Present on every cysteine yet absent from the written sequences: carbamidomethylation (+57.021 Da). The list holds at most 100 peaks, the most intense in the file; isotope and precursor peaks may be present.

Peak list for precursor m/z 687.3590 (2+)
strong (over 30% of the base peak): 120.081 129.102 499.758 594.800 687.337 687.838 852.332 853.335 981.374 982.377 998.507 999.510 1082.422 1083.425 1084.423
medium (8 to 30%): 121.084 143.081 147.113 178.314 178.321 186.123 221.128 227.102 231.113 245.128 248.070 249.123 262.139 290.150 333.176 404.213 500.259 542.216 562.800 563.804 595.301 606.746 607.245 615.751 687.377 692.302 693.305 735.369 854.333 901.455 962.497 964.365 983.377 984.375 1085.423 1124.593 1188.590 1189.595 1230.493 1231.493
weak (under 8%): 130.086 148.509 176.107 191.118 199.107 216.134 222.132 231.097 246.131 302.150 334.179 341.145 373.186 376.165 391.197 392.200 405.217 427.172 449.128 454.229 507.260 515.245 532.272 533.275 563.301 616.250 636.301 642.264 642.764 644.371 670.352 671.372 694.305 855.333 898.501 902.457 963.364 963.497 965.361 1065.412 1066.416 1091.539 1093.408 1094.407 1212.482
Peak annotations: {"129.102": "y(1)-H2O", "130.086": "y(1)-NH3", "147.113": "y(1)", "186.123": "b(2)", "507.260": "y(4)", "562.800": "y(10)-CH4SO^2+", "563.301": "y(10)-CH4SO^2+ M+1", "594.800": "y(10)^2+", "595.301": "y(10)^2+ M+1", "636.301": "y(5)", "671.372": "y(6)-CH4SO", "735.369": "y(6)", "898.501": "y(8)-CH4SO", "962.497": "y(8)", "963.497": "y(8) M+1", "1091.539": "y(9)", "1124.593": "y(10)-CH4SO", "1188.590": "y(10)", "1189.595": "y(10) M+1"}
Peptide: GKPENIVENM(+15.99)VK
Confidence: probable, 90%
PTMs: oxidation on M10; Explained intensity: 15%

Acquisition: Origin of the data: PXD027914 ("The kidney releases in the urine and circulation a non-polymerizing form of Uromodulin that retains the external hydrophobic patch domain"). Recorded for this sample: organism: Homo sapiens; method: Orbitrap Fusion Lumos, trypsin digest, EThcD. Peptides were produced with trypsin as the protease. MS/MS fragmentation: HCD.